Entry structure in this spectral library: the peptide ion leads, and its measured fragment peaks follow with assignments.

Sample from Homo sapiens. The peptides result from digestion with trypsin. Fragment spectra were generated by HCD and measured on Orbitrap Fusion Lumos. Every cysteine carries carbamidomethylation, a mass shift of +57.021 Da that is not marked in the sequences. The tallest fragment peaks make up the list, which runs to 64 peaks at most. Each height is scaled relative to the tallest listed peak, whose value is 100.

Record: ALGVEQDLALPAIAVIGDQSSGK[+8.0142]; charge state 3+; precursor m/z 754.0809
120.080	28	?
129.102	11	?
136.076	41	?
141.102	14	?
149.909	20	?
159.092	20	?
169.097	24	?
175.119	13	?
178.225	24	?
183.113	15	?
185.127	15	b2
185.166	11	?
187.143	13	?
201.124	32	?
213.087	12	?
227.176	21	?
228.132	16	?
242.150	16	b3
244.165	12	?
249.158	15	?
252.181	15	?
272.539	12	?
282.179	14	int(ALP)
284.200	12	?
289.093	11	?
296.198	18	?
353.216	11	int(ALPA)
386.210	15	y4
489.245	13	?
516.292	35	?
554.305	31	?
560.282	13	?
581.900	12	?
589.827	17	?
590.340	15	?
629.298	15	y6
646.860	12	?
657.383	32	?
686.322	100	y7
719.304	36	?
728.444	14	?
735.422	16	?
735.913	14	?
737.308	34	?
791.946	22	?
792.456	29	?
793.870	17	?
794.371	42	?
798.418	18	?
799.407	66	y8
826.429	17	b8
843.470	20	?
897.469	37	b9
898.473	70	y9
929.003	18	?
959.500	14	?
969.505	42	y10
984.538	25	?
1009.527	15	?
1010.552	54	b10
1082.585	16	y11
1178.650	44	b12
1179.633	34	?
1313.735	14	?
Confidence: 0.99

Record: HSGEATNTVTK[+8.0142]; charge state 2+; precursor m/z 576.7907
110.071	14	imm. H
129.101	5	?
137.104	2	?
137.116	6	y1-H2O
147.114	3	?
155.126	5	y1
175.118	5	?
178.053	4	?
185.126	3	?
195.088	2	?
197.103	2	a2
221.084	6	?
225.098	13	b2
226.119	2	?
231.099	2	?
238.164	3	y2-H2O
239.095	6	?
239.119	2	?
256.175	10	y2
281.052	4	?
282.181	2	?
285.011	7	?
289.982	3	?
299.063	7	?
307.994	100	?
316.115	2	?
326.004	6	?
330.167	2	?
331.171	2	?
355.071	48	?
373.084	2	?
390.669	4	b8-H2O++
398.758	4	?
399.675	3	b8++
415.039	2	?
418.999	4	?
424.293	2	?
458.267	3	?
472.819	8	?
513.318	10	?
523.778	3	?
558.306	3	?
558.779	4	?
559.302	5	?
567.300	2	?
567.789	25	prec-H2O++
568.757	2	?
613.300	2	?
697.299	4	b7
729.368	5	?
742.424	2	y7
780.335	4	b8-H2O
781.357	2	?
798.347	5	b8
803.417	3	?
879.407	4	b9-H2O
880.396	2	b9-NH3
897.406	4	b9
928.495	12	y9
997.527	2	y10-H2O
998.476	2	y10-NH3
1014.528	2	?
1015.523	18	y10
1025.505	2	?
Confidence: 0.99